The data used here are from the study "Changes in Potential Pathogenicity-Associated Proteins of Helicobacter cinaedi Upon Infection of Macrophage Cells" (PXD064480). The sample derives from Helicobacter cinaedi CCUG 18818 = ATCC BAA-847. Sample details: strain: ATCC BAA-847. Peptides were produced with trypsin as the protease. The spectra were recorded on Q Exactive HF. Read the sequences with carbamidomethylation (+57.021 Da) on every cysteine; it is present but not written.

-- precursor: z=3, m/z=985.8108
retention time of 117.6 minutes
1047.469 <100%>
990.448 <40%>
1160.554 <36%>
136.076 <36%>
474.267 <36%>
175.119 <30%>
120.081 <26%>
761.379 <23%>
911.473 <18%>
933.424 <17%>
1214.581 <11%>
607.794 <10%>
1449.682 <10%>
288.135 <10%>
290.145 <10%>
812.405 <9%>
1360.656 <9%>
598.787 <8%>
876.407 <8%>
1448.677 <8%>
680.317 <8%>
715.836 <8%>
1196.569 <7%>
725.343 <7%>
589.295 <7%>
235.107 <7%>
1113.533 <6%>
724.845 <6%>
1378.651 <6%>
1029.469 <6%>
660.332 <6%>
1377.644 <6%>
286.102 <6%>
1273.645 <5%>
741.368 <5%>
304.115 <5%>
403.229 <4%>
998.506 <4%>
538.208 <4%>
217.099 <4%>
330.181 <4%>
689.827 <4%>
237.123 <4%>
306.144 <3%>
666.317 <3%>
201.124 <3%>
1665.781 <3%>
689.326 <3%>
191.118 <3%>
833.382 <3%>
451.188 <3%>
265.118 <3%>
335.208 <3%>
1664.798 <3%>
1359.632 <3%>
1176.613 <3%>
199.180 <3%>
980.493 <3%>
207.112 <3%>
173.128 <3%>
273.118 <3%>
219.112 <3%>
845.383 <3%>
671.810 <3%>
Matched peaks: [(1047.469, "y11"), (990.448, "y10"), (1160.554, "y12"), (136.076, "Y immonium"), (474.267, "y4"), (175.119, "y1"), (120.081, "F immonium"), (761.379, "y7"), (911.473, "b9"), (933.424, "y9"), (1214.581, "b12"), (607.794, "b12++"), (1449.682, "b14 isotope"), (288.135, "b3-H2O"), (290.145, "y2"), (812.405, "b8"), (598.787, "b12-H2O++"), (876.407, "y8"), (1448.677, "b14"), (680.317, "b13-H2O++"), (715.836, "b14-H2O++"), (1196.569, "b12-H2O"), (725.343, "b14++ isotope"), (589.295, "y5"), (235.107, "int YA"), (1113.533, "b11"), (724.845, "b14++"), (1378.651, "b13 isotope"), (1029.469, "y11-H2O"), (660.332, "y6"), (1377.644, "b13"), (286.102, "int SDT-H2O"), (1273.645, "y13"), (741.368, "b7"), (304.115, "int SDT"), (403.229, "y3"), (998.506, "b10"), (689.827, "b13++ isotope"), (237.123, "int TY-CO"), (306.144, "b3"), (201.124, "int SL"), (689.326, "b13++"), (191.118, "int AF-CO"), (833.382, "b16-NH3++"), (265.118, "int TY"), (1359.632, "b13-H2O"), (980.493, "b10-H2O"), (207.112, "int YA-CO"), (173.128, "int SL-CO"), (273.118, "y2-NH3"), (219.112, "int AF")]
Assignment: GTFNLAHAVSDTYAFSLIGGGDTADAIDR - 0.99
Mods: none
Formula: C129H195N35O45
Monoisotopic mass: 2954.4046 Da
Error: +2.0 ppm
Share of listed intensity explained: 93%
Bond coverage: 22 of 28
Protein: Phosphoglycerate kinase (pgk, A0AAI8MM31)
Residues: 339-367
Taxon: Helicobacter cinaedi
Observed mass: 2954.411 Da